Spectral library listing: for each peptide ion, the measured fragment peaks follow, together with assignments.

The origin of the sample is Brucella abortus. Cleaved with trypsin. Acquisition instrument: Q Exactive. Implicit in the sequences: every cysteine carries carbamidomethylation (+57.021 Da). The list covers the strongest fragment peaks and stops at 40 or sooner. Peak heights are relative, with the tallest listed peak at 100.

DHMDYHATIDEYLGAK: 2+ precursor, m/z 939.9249
129.103=21 y1-18; 136.076=51 immonium Y;
147.114=17 y1; 159.092=74;
198.088=41; 230.114=18;
244.167=20; 253.093=88 b2;
258.125=41; 275.172=54 y3;
295.141=18; 350.148=20;
384.134=44 b3; 388.254=24 y4;
453.223=20; 494.742=100;
499.162=66 b4; 503.747=56;
551.318=16 y5; 603.293=82;
662.224=40 b5; 664.763=17 b11^2;
665.273=20; 667.342=39;
708.360=17; 746.290=15 b12^2;
799.285=17 b6; 806.368=51;
870.327=15 b7; 882.406=18 y15^2;
905.431=22; 925.981=39;
1008.514=15; 1009.530=69 y9;
1047.517=15; 1080.542=48;
1171.530=18; 1217.609=48 y11;
1380.673=16 y12; 1496.703=20
Conf.: 99%

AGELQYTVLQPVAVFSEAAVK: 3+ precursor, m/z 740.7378
120.081=15 immonium F; 129.066=7 b2;
131.118=7; 169.134=70 int. PV-28;
187.071=6 int. GE; 197.129=33 int. PV;
242.150=31 int. LQ; 247.108=6;
258.110=22 b3; 268.166=36 int. PVA;
299.061=13; 317.218=7 y3;
367.233=15 int. PVAV; 371.195=13 b4;
388.255=14 y4; 440.211=7;
499.251=14 b5; 517.301=7 y5;
553.301=6; 559.314=19 y11^2;
604.335=28 y6; 605.315=20;
606.307=6; 662.310=14 b6;
676.331=12; 745.354=16 b7-18;
751.398=66 y7; 763.360=12 b7;
801.410=6; 844.420=41 b8-18;
850.472=37 y8; 851.463=13;
862.429=33 b8; 863.417=9;
921.503=92 y9; 957.496=13 b9-18;
975.509=15 b9; 1020.572=19 y10;
1103.570=20 b10; 1117.629=100 y11
Conf.: 99%

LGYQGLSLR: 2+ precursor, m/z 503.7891
120.082=4; 136.076=100 immonium Y;
143.119=5 a2; 149.045=8;
167.056=19; 171.114=10 b2;
175.120=17 y1; 181.098=14;
183.150=9; 193.098=10 int. GY-28;
211.145=4; 221.092=4 int. GY;
239.095=6; 243.135=4;
244.136=4; 271.178=3 y2-17;
275.104=4; 281.053=5;
288.204=7 y2; 292.130=10 int. YQ;
299.066=49; 300.063=11;
328.199=4 y6-18^2; 334.177=6 b3;
344.978=13; 349.152=4 int. GYQ;
351.205=5; 358.210=4 y3-17;
359.028=7; 375.238=14 y3;
415.038=13; 488.318=7 y4;
545.342=88 y5; 655.392=5 y6-18;
656.376=21 y6-17; 673.401=47 y6;
796.402=6; 836.466=17 y7;
876.461=7 y8-17; 893.487=66 y8
Conf.: 99%